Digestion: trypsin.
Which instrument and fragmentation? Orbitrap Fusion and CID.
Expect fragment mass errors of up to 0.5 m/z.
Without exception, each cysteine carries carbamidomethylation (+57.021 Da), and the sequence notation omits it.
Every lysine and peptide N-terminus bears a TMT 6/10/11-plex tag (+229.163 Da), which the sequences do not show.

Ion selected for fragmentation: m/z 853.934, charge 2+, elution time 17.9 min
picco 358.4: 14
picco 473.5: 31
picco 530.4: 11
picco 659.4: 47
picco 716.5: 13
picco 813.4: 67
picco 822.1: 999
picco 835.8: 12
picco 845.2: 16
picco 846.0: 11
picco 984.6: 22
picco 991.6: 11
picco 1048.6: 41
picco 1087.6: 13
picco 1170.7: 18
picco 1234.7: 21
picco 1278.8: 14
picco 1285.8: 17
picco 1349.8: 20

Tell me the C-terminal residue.
Lysine, i.e. K.

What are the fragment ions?
473.5 (y2), 1048.6 (y7), 1349.8 (y10), 659.4 (b4), 813.4 (b6), 1087.6 (b8), 1234.7 (b9)

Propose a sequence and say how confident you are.
QATEGPCNM[+15.9949]PK, 99%

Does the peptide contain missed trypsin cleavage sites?
No site was missed.